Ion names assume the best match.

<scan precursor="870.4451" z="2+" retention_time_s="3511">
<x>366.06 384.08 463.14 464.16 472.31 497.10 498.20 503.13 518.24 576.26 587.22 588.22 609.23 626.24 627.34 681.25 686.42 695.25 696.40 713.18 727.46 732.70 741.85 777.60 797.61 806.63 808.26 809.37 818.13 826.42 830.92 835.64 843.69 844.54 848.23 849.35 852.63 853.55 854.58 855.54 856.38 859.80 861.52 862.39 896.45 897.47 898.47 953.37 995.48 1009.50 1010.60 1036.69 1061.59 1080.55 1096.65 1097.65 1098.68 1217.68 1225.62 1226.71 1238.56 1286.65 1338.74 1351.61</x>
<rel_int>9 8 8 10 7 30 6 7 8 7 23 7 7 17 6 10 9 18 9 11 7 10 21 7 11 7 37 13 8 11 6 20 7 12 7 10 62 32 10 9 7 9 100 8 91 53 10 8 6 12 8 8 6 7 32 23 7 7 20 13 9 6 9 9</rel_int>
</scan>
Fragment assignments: 384.08 = b3-H2O | 472.31 = y4 | 497.10 = b4-H2O | 587.22 = y5 | 588.22 = y5 M+1 | 626.24 = b5-H2O | 686.42 = y6 | 777.60 = y14 2+ | 797.61 = b14 2+ | 826.42 = b7-H2O | 861.52 = p-H2O 2+ | 896.45 = y8 | 897.47 = y8 M+1 | 1009.50 = y9 | 1010.60 = y9 M+1 | 1096.65 = y10 | 1097.65 = y10 M+1 | 1225.62 = y11 | 1226.71 = y11 M+1 | 1338.74 = y12 | 1351.61 = b12-H2O
Candidates, best first: {"E(+57.02)TNLESLPLVDTHSK": "leaning", "(+57.02)-ETNLESLPLVDTHSK": "doubtful"}

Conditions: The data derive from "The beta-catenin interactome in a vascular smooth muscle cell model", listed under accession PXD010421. The sample originates from Rattus norvegicus. Sample conditions: strain: A10 (ATCC CRL-1476); material: aortic vascular smooth muscle cells; medium: high glucose DMEM with 10% fetal bovine serum; treatment: rabbit serum control pull-down; extract: immunoprecipitate eluate. The protease used was trypsin. These are CID spectra acquired on LTQ Orbitrap Elite. Fragments were measured at unit resolution, so match them within 0.5 m/z.